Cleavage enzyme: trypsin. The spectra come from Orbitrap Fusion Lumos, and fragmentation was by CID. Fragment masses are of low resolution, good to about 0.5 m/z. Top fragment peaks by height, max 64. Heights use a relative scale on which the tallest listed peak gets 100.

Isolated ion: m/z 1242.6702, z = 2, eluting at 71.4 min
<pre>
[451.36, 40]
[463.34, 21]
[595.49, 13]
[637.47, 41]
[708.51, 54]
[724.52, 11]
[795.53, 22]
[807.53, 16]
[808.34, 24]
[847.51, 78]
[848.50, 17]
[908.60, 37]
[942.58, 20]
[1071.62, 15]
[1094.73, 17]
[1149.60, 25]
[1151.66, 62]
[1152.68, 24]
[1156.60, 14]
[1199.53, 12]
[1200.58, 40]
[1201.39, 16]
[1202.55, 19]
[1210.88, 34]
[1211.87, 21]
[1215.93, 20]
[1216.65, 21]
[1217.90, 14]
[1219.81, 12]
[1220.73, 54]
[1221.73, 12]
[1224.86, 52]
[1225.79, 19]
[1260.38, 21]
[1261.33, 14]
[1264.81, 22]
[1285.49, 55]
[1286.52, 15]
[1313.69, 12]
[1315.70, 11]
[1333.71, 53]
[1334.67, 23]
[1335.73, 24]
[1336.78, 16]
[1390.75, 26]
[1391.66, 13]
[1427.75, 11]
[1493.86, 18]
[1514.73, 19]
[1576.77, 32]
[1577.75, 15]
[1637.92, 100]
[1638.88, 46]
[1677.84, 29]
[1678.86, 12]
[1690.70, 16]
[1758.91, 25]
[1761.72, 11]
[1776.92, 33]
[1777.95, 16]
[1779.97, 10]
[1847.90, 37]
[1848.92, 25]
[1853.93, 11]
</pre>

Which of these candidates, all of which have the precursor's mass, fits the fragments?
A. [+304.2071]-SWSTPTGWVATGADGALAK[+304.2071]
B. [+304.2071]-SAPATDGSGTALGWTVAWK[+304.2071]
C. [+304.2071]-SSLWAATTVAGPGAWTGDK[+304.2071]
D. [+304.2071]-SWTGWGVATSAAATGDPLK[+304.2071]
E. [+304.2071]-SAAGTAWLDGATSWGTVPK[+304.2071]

B
Matching the b and y ions to the spectrum gives 1 for A, 22 for B, 3 for C, 3 for D and 3 for E.

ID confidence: confident, 99%
Fragment assignments: y13 = 1637.92, b6 = 847.51, y7 = 1151.66, b11 = 1220.73, y3 = 708.51, b12 = 1333.71, y13 iso1 = 1638.88, y2 = 637.47, y1 = 451.36, y5 = 908.60, b17 = 1847.90, b16 = 1776.92, b14 = 1576.77, b15 = 1677.84, b13 = 1390.75, b10 = 1149.60, b16-H2O = 1758.91, b17 iso1 = 1848.92, y7 iso1 = 1152.68, y9 = 1335.73, b12 iso1 = 1334.67, y8 = 1264.81, b2 = 463.34, b11-H2O = 1202.55, y11 = 1493.86, y6 = 1094.73, b6 iso1 = 848.50, b16 iso1 = 1777.95, y9 iso1 = 1336.78, y4 = 807.53, b14 iso1 = 1577.75, b13 iso1 = 1391.66, b11 iso1 = 1221.73, b15 iso1 = 1678.86, y15 = 1853.93, b12-H2O = 1315.70